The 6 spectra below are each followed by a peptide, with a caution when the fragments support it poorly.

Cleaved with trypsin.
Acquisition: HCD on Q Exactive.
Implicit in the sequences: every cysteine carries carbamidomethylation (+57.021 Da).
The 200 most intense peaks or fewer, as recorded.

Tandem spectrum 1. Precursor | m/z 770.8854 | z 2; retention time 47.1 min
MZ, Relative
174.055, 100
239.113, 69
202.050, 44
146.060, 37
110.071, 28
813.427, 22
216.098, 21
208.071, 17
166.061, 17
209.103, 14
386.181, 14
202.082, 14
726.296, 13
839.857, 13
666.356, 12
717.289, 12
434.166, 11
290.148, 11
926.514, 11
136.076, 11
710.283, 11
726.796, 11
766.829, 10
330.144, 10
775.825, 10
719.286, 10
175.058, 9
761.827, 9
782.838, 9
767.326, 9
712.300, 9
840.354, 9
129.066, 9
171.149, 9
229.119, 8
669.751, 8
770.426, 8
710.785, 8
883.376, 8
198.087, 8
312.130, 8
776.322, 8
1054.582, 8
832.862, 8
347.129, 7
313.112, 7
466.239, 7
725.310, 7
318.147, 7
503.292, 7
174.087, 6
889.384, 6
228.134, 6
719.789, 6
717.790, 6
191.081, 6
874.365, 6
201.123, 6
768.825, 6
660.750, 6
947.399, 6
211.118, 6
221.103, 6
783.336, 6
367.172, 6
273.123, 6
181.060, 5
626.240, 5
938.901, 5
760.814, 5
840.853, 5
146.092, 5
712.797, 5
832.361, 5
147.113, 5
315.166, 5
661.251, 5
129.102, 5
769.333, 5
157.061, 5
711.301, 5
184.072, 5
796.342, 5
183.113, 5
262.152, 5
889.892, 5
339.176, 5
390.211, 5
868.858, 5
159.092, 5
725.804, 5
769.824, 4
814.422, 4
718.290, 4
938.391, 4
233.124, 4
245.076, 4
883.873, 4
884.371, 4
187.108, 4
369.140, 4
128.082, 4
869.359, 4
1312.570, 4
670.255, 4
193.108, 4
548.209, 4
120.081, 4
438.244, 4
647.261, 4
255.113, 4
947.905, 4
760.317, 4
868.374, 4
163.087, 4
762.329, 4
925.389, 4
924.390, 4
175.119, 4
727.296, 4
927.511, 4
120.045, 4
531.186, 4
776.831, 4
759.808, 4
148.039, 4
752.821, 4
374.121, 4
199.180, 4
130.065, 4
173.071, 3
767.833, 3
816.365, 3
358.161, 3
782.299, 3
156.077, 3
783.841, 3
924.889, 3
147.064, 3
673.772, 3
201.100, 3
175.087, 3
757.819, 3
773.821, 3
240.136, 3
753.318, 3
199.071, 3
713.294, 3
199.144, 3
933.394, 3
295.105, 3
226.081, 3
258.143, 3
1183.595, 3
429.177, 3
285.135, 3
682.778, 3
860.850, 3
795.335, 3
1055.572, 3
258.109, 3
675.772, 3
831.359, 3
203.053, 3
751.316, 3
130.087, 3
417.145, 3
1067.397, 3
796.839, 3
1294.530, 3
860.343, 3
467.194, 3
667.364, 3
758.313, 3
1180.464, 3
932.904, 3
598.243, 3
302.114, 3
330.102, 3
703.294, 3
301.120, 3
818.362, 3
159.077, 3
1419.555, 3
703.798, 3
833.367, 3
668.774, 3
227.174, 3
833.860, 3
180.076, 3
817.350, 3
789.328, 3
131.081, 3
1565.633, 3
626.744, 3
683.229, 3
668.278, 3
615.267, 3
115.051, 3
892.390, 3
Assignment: IDEEQLFYLQSR
Reliability: 90%
Share of listed intensity explained: 9%
Stretches of unproven order: I1-D2
Assigned peaks: 813.427 y6; 666.356 y5; 926.514 y7; 136.076 immonium Y; 229.119 b2; 1054.582 y8; 503.292 y4; 201.123 a2; 262.152 y2; 390.211 y3; 120.081 immonium F; 175.119 y1; 927.511 y7 isotope; 358.161 b3; 1183.595 y9; 667.364 y5 isotope; 598.243 b5-NH3; 615.267 b5

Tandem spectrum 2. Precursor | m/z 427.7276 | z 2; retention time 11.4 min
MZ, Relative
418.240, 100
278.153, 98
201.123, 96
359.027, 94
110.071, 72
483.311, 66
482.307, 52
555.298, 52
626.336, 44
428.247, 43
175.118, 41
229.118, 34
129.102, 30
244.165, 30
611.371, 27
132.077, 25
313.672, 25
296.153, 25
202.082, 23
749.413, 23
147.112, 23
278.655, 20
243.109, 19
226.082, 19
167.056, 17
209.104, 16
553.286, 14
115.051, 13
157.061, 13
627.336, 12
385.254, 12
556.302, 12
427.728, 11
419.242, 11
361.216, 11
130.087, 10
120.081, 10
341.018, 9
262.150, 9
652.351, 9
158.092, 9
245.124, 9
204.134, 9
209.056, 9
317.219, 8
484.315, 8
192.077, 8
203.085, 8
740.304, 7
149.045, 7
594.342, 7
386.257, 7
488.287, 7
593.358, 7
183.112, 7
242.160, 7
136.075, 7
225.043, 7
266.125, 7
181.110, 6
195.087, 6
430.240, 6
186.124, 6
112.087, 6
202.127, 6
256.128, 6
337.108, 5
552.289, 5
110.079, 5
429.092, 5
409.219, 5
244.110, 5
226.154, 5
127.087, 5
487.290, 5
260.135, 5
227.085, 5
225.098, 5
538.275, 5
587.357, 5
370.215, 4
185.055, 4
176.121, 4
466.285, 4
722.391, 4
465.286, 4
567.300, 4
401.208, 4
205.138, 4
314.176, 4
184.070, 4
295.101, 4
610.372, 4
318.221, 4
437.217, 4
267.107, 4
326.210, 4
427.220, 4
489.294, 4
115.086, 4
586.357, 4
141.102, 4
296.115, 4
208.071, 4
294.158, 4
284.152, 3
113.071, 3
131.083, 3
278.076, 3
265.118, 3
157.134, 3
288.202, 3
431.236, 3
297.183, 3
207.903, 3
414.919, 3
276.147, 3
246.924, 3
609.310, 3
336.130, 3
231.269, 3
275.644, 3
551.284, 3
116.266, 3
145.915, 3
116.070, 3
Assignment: DLAHGVSR
Reliability: 65%
Lower-ranked matches: DIAHGVSR 30%
Assigned peaks for the leading candidate: 418.240 y4; 278.153 y5++; 201.123 a2; 110.071 immonium H; 555.298 y5; 626.336 y6; 175.118 y1; 229.118 b2; 313.672 y6++; 278.655 y5++ isotope; 209.104 int AH; 627.336 y6 isotope; 556.302 y5 isotope; 427.728 prec++; 419.242 y4 isotope; 361.216 y3; 262.150 y2; 158.092 y1-NH3; 245.124 y2-NH3; 266.125 int AHG; 181.110 int AH-CO; 195.087 int HG; 112.087 immonium R-NH3; 202.127 a2 isotope; 409.219 a4; 538.275 y5-NH3; 370.215 y7++; 176.121 y1 isotope; 722.391 y7-NH3; 314.176 y6++ isotope; 437.217 b4; 294.158 int HGV; 609.310 y6-NH3

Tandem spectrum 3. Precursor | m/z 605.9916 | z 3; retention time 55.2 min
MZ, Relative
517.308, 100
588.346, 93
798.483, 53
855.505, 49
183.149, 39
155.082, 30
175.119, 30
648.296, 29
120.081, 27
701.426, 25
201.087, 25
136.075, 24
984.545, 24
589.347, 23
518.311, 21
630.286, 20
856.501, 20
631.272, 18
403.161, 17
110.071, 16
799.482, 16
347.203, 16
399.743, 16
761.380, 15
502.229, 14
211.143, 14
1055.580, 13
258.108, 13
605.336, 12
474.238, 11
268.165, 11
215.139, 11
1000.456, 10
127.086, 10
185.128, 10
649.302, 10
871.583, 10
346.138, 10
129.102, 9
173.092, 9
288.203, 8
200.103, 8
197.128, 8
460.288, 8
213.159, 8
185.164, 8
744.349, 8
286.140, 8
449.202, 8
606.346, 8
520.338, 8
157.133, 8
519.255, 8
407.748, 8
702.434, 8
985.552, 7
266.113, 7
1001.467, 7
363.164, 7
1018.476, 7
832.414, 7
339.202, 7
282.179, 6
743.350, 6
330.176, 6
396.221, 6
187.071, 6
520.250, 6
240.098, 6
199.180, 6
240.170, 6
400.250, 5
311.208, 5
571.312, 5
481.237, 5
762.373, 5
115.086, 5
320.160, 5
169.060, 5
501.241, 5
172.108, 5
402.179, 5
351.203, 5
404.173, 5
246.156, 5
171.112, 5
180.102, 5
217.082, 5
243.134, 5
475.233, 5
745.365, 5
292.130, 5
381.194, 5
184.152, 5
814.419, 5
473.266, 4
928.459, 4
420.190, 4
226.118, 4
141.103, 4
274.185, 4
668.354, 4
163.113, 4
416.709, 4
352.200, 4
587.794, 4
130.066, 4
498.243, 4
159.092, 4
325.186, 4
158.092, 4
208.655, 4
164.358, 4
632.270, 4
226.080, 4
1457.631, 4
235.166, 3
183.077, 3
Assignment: QAYGVEIAEGPLAGLTAR
Reliability: 99%
Share of listed intensity explained: 76%
Stretches of unproven order: Q1-A2
Assigned peaks: 517.308 y5; 588.346 y6; 798.483 y8; 855.505 y9; 183.149 int PL-CO; 155.082 int GP; 175.119 y1; 648.296 b6; 701.426 y7; 201.087 int AE; 136.075 immonium Y; 984.545 y10; 589.347 y6 isotope; 518.311 y5 isotope; 630.286 b6-H2O; 856.501 y9 isotope; 631.272 b6-NH3; 403.161 b4-NH3; 799.482 y8 isotope; 347.203 y3; 399.743 y8++; 761.380 b7; 502.229 b5-NH3; 211.143 int PL; 1055.580 y11; 258.108 int AEG; 268.165 int GPL; 215.139 int LT; 127.086 int GP-CO; 185.128 int IA; 649.302 b6 isotope; 346.138 b3-NH3; 173.092 int TA; 200.103 b2; 197.128 int LT-H2O; 460.288 y4; 744.349 b7-NH3; 286.140 int GVE; 449.202 int YGVE; 157.133 int IA-CO; 519.255 b5; 702.434 y7 isotope; 985.552 y10 isotope; 363.164 b3; 1018.476 b10; 832.414 b8; 339.202 int GPLA; 282.179 int PLA; 330.176 y3-NH3; 187.071 int EG; 240.098 int AEG-H2O; 571.312 y6-NH3; 320.160 int YGV; 169.060 int EG-H2O; 501.241 b5-H2O; 172.108 a2; 402.179 b4-H2O; 246.156 y2; 171.112 int GL; 243.134 int EI; 292.130 int AYG; 184.152 int PL-CO isotope; 420.190 b4; 158.092 y1-NH3; 632.270 b6-NH3 isotope; 183.077 b2-NH3

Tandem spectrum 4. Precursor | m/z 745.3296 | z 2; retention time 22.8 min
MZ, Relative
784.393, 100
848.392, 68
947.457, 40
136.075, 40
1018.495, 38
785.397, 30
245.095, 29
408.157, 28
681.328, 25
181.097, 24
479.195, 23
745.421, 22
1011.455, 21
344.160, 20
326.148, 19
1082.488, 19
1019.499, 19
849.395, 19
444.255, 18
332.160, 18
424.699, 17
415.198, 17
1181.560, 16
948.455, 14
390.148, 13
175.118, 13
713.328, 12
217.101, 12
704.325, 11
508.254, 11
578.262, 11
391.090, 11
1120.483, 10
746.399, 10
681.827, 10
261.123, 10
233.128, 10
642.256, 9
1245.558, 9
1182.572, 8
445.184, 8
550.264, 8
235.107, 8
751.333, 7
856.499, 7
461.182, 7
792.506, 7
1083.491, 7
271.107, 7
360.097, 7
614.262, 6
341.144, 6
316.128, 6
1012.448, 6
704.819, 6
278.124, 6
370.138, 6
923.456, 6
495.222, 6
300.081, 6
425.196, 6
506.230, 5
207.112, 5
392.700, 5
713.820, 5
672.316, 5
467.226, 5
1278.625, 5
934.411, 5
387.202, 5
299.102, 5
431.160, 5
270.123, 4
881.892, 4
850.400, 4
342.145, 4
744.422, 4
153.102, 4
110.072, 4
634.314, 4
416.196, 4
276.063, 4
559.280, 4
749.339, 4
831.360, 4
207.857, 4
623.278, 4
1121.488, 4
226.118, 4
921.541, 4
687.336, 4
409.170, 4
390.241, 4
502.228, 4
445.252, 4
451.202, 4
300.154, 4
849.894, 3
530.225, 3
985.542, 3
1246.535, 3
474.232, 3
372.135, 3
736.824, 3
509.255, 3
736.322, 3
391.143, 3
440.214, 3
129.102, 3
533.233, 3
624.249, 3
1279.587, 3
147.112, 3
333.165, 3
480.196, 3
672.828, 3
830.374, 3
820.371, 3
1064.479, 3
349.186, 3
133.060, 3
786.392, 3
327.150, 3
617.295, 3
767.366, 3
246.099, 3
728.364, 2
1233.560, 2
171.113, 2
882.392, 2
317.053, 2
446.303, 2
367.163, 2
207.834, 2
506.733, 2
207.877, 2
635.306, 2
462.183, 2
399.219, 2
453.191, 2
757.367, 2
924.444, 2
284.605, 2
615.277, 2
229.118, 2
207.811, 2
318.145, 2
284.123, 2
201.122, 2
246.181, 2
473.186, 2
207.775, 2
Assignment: M[Oxidation]PYAYPQDVSM[Oxidation]R
Reliability: 99%
Share of listed intensity explained: 65%
Stretches of unproven order: M1-P2, V9-M11
Assigned peaks: 784.393 y7-CH4SO; 848.392 y7; 947.457 y8-CH4SO; 136.075 immonium Y; 1018.495 y9-CH4SO; 785.397 y7-CH4SO isotope; 245.095 b2; 408.157 b3; 181.097 b2-CH4SO; 479.195 b4; 1011.455 y8; 344.160 b3-CH4SO; 1082.488 y9; 1019.499 y9-CH4SO isotope; 849.395 y7 isotope; 444.255 y4-CH4SO; 332.160 int PYA; 424.699 y7++; 415.198 b4-CH4SO; 1181.560 y10-CH4SO; 948.455 y8-CH4SO isotope; 390.148 b3-H2O; 175.118 y1; 713.328 prec-CH4SO++; 217.101 a2; 508.254 y4; 578.262 b5-CH4SO; 642.256 b5; 1245.558 y10; 1182.572 y10-CH4SO isotope; 751.333 y6; 461.182 b4-H2O; 1083.491 y9 isotope; 614.262 a5; 341.144 int PQD; 495.222 int PYAY; 425.196 y7++ isotope; 506.230 y8++; 392.700 y7-CH4SO++; 850.400 y7 2nd isotope; 559.280 y5-CH4SO; 831.360 y7-NH3; 623.278 y5; 687.336 y6-CH4SO; 451.202 a4; 474.232 y8-CH4SO++; 736.824 prec-H2O++ isotope; 509.255 y4 isotope; 736.322 prec-H2O++; 440.214 int PQDV; 533.233 y9-NH3++; 624.249 b5-H2O; 333.165 int PYA isotope; 480.196 b4 isotope; 830.374 y7-H2O; 1064.479 y9-H2O; 246.099 b2 isotope; 367.163 y6-H2O++; 506.733 y8++ isotope; 462.183 b4-H2O isotope

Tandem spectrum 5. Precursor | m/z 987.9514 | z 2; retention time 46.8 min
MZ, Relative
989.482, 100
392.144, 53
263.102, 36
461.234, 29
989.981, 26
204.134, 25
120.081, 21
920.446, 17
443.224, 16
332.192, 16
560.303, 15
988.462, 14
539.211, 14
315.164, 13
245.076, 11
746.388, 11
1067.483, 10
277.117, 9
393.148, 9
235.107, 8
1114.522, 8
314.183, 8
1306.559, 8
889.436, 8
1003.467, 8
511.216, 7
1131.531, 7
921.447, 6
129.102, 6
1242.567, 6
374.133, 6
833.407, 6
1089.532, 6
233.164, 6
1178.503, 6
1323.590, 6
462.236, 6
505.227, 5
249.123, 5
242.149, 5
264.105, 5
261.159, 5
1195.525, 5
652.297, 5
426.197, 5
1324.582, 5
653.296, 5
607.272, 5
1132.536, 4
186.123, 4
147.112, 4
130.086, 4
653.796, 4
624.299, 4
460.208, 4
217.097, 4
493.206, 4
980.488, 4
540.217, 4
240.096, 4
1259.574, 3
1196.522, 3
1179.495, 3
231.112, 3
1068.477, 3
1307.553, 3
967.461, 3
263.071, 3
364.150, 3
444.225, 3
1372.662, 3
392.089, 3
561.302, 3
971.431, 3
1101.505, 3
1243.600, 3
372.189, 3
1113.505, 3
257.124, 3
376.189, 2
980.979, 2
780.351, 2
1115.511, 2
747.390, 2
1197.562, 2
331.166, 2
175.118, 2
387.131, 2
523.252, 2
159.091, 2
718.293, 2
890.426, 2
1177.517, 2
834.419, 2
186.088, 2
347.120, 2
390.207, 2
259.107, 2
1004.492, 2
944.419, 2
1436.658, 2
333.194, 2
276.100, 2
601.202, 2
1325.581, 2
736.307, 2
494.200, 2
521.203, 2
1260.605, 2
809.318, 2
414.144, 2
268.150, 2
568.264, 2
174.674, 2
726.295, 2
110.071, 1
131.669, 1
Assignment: FDEFLQQM[Oxidation]SSWVEQGK
Reliability: 99%
Share of listed intensity explained: 59%
Stretches of unproven order: F1-D2
Assigned peaks: 392.144 b3; 263.102 b2; 461.234 y4; 204.134 y2; 120.081 immonium F; 920.446 y8; 443.224 y4-H2O; 332.192 y3; 560.303 y5; 539.211 b4; 315.164 y3-NH3; 245.076 int DE; 746.388 y6; 1067.483 y9; 277.117 int EF; 393.148 b3 isotope; 235.107 a2; 314.183 y3-H2O; 1306.559 y11-NH3; 511.216 a4; 921.447 y8 isotope; 129.102 y1-H2O; 374.133 b3-H2O; 833.407 y7; 233.164 int FL-CO; 1178.503 y10-NH3; 1323.590 y11; 462.236 y4 isotope; 505.227 int DEFL; 249.123 int EF-CO; 242.149 int LQ; 264.105 b2 isotope; 261.159 int FL; 1195.525 y10; 652.297 b5; 186.123 y2-H2O; 147.112 y1; 130.086 y1-NH3; 624.299 a5; 540.217 b4 isotope; 1196.522 y10 isotope; 1307.553 y11-NH3 isotope; 364.150 a3; 444.225 y4-H2O isotope; 561.302 y5 isotope; 257.124 int QQ; 780.351 b6; 747.390 y6 isotope; 159.091 immonium W; 1177.517 y10-H2O; 186.088 int QG; 259.107 int EF-H2O; 1436.658 y12; 333.194 y3 isotope; 276.100 int QM[Oxidation]; 521.203 b4-H2O

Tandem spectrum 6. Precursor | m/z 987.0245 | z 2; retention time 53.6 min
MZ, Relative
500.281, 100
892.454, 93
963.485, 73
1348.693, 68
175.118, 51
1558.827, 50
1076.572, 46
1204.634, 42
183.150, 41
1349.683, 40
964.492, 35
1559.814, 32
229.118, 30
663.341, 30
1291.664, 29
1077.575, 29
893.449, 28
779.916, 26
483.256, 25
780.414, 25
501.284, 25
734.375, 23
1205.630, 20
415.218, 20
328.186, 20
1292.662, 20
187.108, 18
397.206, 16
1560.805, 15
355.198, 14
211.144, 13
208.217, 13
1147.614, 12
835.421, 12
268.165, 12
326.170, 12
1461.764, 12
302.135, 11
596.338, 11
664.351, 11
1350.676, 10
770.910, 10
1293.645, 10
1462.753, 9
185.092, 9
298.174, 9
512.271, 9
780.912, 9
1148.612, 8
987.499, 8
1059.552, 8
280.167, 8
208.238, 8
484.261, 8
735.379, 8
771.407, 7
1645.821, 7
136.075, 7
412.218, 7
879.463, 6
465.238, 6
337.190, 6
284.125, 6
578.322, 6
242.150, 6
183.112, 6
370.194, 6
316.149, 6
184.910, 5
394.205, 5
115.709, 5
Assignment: LDVSPLGSGALAGTAYPIDR
Reliability: 99%
Share of listed intensity explained: 85%
Stretches of unproven order: L1-D2, P17-D19
Assigned peaks: 500.281 y4; 892.454 y8; 963.485 y9; 1348.693 y14; 175.118 y1; 1558.827 y16; 1076.572 y10; 1204.634 y12; 183.150 int PL-CO; 964.492 y9 isotope; 229.118 b2; 663.341 y5; 1291.664 y13; 1077.575 y10 isotope; 893.449 y8 isotope; 779.916 y16++; 483.256 y4-NH3; 780.414 y16++ isotope; 501.284 y4 isotope; 734.375 y6; 1205.630 y12 isotope; 415.218 b4; 328.186 b3; 1292.662 y13 isotope; 187.108 int VS; 397.206 b4-H2O; 355.198 int SPLG; 211.144 int PL; 1147.614 y11; 835.421 y7; 268.165 int PLG; 326.170 int PID; 1461.764 y15; 302.135 int DVS; 664.351 y5 isotope; 770.910 y16-H2O++; 185.092 int SP; 298.174 int SPL; 512.271 b5; 780.912 y16++ 2nd isotope; 1148.612 y11 isotope; 1059.552 y10-NH3; 280.167 int SPL-H2O; 484.261 y4-NH3 isotope; 735.379 y6 isotope; 771.407 y16-H2O++ isotope; 136.075 immonium Y; 412.218 int PLGSG; 879.463 b10-H2O; 284.125 int DVS-H2O; 242.150 int GAL